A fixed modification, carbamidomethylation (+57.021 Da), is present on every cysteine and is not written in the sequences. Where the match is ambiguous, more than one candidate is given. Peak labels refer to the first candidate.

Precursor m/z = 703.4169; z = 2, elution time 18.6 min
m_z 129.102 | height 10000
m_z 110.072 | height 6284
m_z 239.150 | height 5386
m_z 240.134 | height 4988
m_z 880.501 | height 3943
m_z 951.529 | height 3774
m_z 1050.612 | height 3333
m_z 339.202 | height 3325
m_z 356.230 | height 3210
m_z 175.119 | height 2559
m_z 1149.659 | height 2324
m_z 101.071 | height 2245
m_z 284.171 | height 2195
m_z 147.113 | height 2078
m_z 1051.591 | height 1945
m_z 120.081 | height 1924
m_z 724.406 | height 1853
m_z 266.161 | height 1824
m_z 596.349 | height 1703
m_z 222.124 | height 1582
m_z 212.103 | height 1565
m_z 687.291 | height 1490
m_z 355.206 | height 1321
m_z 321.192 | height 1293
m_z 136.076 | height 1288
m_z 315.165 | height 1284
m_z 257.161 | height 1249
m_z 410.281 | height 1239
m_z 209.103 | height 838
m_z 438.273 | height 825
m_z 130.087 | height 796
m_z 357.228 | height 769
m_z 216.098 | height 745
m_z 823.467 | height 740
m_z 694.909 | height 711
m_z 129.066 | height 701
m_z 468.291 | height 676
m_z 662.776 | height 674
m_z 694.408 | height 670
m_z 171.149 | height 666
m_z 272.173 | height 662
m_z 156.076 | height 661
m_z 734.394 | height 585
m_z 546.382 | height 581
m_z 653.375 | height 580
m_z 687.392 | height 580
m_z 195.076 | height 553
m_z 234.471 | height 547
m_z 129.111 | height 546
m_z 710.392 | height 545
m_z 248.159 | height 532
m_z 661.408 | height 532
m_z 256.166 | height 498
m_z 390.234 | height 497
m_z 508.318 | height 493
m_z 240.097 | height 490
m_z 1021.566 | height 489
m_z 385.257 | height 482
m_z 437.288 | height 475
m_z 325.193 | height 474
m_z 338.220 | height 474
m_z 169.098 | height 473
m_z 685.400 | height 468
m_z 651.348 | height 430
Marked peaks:
a1 101.071
immonium H 110.072
internal AG 129.066
y1-18 129.102
y1-17 130.087
y1 147.113
internal AH 209.103
b2-18 239.150
b2-17 240.134
internal ALA 256.166
b2 257.161
y2-18 266.161
y2 284.171
b3-18 338.220
b3-17 339.202
y3 355.206
b3 356.230
b4-18 437.288
b4-17 438.273
y4 468.291
b5-18 508.318
y6 653.375
precursor-18(2+) 694.408
precursor-17(2+) 694.909
y7 724.406
y8 823.467
y9 880.501
y10 951.529
y11 1050.612
y12 1149.659
Suggested sequence: QKVVAGVANALAHK
Estimated confidence: high, 99%
Mods: none | Matched intensity: 69% | Residues the ladder does not order: Q1-K2, N9-A10

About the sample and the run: The origin of the sample is Homo sapiens. The sample: material: lung tissue; clinical group: adjacent non-tumor lung; method: label-free LC-MS/MS, Q Exactive, basic reversed-phase fractionation; fraction: bRPLC fraction 04. Spectra were acquired by HCD fragmentation.